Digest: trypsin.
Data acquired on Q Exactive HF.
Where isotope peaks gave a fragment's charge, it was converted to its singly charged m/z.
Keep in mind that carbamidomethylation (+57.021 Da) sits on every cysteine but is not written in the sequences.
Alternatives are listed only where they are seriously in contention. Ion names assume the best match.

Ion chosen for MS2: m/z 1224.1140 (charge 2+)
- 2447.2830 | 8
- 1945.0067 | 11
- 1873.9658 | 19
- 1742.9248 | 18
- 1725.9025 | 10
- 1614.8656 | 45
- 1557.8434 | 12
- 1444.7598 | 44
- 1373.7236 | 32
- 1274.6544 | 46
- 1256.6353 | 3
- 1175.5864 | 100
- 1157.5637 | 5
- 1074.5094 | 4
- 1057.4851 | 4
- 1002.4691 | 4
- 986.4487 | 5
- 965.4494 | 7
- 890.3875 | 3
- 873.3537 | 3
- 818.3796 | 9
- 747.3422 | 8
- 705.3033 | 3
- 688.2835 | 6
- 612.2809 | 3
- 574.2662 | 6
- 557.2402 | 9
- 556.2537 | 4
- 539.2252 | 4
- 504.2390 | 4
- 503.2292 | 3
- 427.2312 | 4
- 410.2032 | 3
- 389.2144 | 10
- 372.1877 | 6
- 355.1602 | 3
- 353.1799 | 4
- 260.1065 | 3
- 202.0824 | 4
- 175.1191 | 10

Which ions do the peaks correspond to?
1175.5864 (y10), 1274.6544 (y11), 1614.8656 (y15), 1444.7598 (y13), 1373.7236 (y12), 1873.9658 (y17), 1742.9248 (y16), 1557.8434 (y14), 1945.0067 (y18), 389.2144 (y3), 1725.9025 (y16-NH3), 175.1191 (y1), 818.3796 (y7), 557.2402 (b6-NH3), 747.3422 (y6), 965.4494 (y8), 574.2662 (b6), 372.1877 (b4), 688.2835 (b7-NH3), 986.4487 (b10-NH3), 504.2390 (y4), 202.0824 (b2), 556.2537 (b6-H2O), 1057.4851 (b11-NH3), 1074.5094 (b11), 705.3033 (b7), 873.3537 (b9-NH3), 1256.6353 (y11-H2O), 890.3875 (b9), 260.1065 (internal MQ), 355.1602 (b4-NH3), 503.2292 (b5)

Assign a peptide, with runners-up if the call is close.
SNLGMAMQGLAVVPLFAGWDVDR
Confidence in the match: 0.98

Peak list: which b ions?
b2, b4, b5, b6, b7, b9 and b11.